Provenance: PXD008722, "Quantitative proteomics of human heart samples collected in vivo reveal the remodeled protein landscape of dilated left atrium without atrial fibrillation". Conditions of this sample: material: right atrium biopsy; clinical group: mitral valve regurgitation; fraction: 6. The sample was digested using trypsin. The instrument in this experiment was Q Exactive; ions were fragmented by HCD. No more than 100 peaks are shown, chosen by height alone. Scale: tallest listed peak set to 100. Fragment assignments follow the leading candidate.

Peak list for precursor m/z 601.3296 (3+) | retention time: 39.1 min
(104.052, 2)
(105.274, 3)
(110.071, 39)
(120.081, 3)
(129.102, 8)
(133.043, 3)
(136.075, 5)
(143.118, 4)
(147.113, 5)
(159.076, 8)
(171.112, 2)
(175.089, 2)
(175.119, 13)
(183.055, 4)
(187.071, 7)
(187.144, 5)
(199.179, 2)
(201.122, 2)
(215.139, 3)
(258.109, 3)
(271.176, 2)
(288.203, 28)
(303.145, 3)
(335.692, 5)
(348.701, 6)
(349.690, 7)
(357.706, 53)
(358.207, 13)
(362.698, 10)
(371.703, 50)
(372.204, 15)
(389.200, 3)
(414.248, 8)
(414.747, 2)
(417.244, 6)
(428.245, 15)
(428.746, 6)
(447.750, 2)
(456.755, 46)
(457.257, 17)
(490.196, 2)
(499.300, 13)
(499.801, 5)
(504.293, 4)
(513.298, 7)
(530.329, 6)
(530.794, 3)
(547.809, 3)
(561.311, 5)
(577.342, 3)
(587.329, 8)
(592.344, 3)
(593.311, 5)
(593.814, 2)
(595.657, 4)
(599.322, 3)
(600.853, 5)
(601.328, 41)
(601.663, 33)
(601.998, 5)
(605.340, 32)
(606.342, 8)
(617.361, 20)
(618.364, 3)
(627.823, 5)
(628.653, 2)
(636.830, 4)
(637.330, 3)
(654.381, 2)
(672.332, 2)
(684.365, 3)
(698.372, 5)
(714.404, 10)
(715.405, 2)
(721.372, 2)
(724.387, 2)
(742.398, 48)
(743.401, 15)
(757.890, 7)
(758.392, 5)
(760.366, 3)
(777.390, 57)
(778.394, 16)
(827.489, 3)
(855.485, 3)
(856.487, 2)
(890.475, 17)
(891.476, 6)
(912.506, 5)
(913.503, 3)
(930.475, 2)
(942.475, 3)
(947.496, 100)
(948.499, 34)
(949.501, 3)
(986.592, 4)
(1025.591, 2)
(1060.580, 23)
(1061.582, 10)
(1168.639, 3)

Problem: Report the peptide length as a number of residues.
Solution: A total of 15 residues.

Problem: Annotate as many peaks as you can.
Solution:
y1 175.119
y2 288.203
y3 417.244
y4 530.329
y5 617.361
y6 777.390
y6^2 389.200
y7 890.475
y8 947.496
y9 1060.580
y9^2 530.794
y10^2 599.322
b4 504.293
b5 605.340
b6 742.398
b6^2 371.703
b7 855.485
b7^2 428.245
b8 912.506
b8^2 456.755
b9 1025.591
b9^2 513.298
b10^2 593.311
b11^2 636.830
b13^2 757.890
y2-17 271.176
y6-17 760.366
y8-17 930.475
b2-17 303.145
b5-18 587.329
b6-18 724.387
b6-18^2 362.698
b8-18^2 447.750
b11-18^2 627.823
b12-18^2 684.365
a5 577.342
a6 714.404
a7 827.489
precursor-17^3 595.657
precursor^3 601.328
LG-28 internal 143.118
LG internal 171.112
LT-28 internal 187.144
SL internal 201.122
LT internal 215.139
C[Carbamidomethyl]SLE internal 490.196
immonium H 110.071
immonium C(cam) 133.043
immonium Y 136.075
b6^2 M+1 372.204
b7^2 M+1 428.746
b8^2 M+1 457.257
b10^2 M+1 593.814
precursor^3 M+1 601.663
precursor^3 M+2 601.998
b5 M+1 606.342
y5 M+1 618.364
b11^2 M+1 637.330
a6 M+1 715.405
b6 M+1 743.401
b13^2 M+1 758.392
y6 M+1 778.394
b7 M+1 856.487
y7 M+1 891.476
b8 M+1 913.503
y8 M+1 948.499
y8 M+2 949.501
y9 M+1 1061.582

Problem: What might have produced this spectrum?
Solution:
- YRALTHLGIC[Carbamidomethyl]SLEIR (prob. 99%)

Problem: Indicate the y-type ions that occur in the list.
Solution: y1, y2, y3, y4, y5, y6, y7, y8, y9 and y10.

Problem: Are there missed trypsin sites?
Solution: 1, on the C-terminal side of R2.

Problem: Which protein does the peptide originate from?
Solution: Myosin-binding protein H-like (MYBPHL, A2RUH7), residues 307 to 321.

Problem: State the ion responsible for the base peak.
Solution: m/z 947.496 is assigned as y8, that is, the last 8 residues (GICSLEIR), charge 1+.